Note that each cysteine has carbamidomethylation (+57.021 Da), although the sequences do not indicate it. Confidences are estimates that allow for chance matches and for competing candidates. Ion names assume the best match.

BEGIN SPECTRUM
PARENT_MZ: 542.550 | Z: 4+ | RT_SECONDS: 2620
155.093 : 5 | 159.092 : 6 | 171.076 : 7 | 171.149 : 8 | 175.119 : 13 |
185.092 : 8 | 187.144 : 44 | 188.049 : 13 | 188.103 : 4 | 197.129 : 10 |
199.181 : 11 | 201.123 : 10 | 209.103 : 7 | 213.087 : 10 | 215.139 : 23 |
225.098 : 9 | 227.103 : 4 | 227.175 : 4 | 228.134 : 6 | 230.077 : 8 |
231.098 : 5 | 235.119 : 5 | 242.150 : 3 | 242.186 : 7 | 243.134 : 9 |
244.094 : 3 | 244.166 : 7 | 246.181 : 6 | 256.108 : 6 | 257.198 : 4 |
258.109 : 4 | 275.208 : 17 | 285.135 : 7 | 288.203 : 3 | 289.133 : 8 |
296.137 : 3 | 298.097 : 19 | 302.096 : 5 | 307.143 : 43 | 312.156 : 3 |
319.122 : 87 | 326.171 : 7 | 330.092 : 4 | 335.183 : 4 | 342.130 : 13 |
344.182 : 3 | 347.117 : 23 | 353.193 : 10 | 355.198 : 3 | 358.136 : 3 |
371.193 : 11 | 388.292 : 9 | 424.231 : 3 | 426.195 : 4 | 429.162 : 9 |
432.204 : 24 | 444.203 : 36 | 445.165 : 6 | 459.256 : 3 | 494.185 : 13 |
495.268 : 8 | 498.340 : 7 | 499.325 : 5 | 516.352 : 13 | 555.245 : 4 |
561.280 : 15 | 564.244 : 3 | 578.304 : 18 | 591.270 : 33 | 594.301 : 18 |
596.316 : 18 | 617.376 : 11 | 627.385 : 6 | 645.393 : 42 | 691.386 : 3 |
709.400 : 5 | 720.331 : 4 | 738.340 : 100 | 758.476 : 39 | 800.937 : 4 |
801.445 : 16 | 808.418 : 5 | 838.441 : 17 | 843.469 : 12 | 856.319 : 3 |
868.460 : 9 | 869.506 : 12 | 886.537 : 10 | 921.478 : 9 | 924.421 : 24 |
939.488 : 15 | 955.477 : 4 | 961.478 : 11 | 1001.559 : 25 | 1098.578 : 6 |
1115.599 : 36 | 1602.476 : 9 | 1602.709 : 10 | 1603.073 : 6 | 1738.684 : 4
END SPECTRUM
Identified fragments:
* 275.21 = y2
* 388.29 = y3
* 516.35 = y4
* 645.39 = y5
* 758.48 = y6
* 886.54 = y7
* 1001.56 = y8
* 1115.60 = y9
* 353.19 = b3
* 424.23 = b4
* 495.27 = b5
* 596.32 = b6
* 709.40 = b7
* 838.44 = b8
* 939.49 = b9
* 257.20 = y2-H2O
* 498.34 = y4-H2O
* 499.33 = y4-NH3
* 627.39 = y5-H2O
* 869.51 = y7-NH3
* 1098.58 = y9-NH3
* 335.18 = b3-H2O
* 578.30 = b6-H2O
* 691.39 = b7-H2O
* 921.48 = b9-H2O
* 296.14 = int. SHA
* 326.17 = int. TLE-H2O
* 344.18 = int. TLE
* 358.14 = int. NDQ
* 371.19 = int. QIE
Plausible peptides:
1. KSHAATLETLNDQIEQLKK: 0.99
Calculated monoisotopic mass: 2166.1644 Da | Matched intensity: 29% | Bond coverage: 15 of 18 | Measured neutral mass: 2166.171 Da

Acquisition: The analysed material came from Schistosoma mansoni. Recorded for this sample: material: esophageal fragment; time: adult, 45 days after mouse infection. Protease for the digest: trypsin.